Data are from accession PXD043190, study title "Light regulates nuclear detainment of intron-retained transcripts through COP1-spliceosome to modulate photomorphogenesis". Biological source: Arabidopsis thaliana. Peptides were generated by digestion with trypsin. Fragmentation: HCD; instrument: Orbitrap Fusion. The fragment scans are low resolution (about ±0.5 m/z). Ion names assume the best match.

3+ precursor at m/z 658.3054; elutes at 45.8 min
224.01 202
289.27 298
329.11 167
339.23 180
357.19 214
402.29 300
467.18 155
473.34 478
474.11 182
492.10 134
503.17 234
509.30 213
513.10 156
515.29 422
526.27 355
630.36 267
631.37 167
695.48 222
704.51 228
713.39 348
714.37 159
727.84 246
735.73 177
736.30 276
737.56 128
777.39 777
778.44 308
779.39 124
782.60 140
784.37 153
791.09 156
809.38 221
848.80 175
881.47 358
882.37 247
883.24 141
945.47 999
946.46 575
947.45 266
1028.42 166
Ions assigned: y8 945.47, y6 777.39, y8 13C 946.46, y8++ 473.34, y4 515.29, y6 13C 778.44, y3 402.29, y2 289.27, y13++ 736.30, y5 630.36, b5 503.17, b4-H2O 357.19, b10 1028.42, y14-H2O++ 791.09
Sequence: ESASQPAENNPAM[Oxidation]DLINR
Assignment confidence: 0.90
Other candidates: none in contention
PTMs: oxidation on M13
Explained intensity: 51%
Observed mass: 1971.894 Da
Order taken from the database: E1-Q5, P6-N10, P11-A12, N17-R18